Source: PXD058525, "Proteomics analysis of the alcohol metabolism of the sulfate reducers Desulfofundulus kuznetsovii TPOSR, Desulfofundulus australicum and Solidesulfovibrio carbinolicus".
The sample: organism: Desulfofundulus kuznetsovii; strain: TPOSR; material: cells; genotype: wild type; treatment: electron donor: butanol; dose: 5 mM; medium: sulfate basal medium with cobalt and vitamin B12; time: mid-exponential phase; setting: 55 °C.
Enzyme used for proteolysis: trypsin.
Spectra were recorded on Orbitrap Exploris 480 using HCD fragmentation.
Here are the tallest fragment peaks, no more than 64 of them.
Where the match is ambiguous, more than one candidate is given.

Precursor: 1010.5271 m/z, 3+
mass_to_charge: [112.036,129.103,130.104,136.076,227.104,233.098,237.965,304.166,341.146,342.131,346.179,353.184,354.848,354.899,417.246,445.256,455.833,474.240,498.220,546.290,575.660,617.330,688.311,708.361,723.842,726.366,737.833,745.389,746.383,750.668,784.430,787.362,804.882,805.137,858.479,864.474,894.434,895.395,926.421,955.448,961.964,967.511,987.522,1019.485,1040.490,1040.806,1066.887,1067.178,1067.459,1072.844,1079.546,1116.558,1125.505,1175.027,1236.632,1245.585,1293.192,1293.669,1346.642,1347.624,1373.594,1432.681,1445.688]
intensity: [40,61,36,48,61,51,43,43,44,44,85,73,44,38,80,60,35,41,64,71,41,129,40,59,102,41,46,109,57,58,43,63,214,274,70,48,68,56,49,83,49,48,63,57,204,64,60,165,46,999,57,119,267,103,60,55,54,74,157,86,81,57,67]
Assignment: TMLVLDAIAKAENITVTEEEIQAEIER
Certainty: secure, 99%
PTMs: none
Molecular formula: C130H221N33O47S
Calculated monoisotopic mass: 3028.5638 Da
Share of listed intensity explained: 23%
Bonds covered: 15 of 26
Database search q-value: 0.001
Precursor neutral mass: 3028.559 Da
Matched peaks:
233.098	b2
304.166	y2
346.179	b3
417.246	y3
445.256	b4
546.290	y4
617.330	y5
745.389	y6
784.430	b15-NH3++
858.479	y7
987.522	y8
1116.558	y9
1236.632	y22++
1245.585	y10
1293.192	y23++
1346.642	y11
1445.688	y12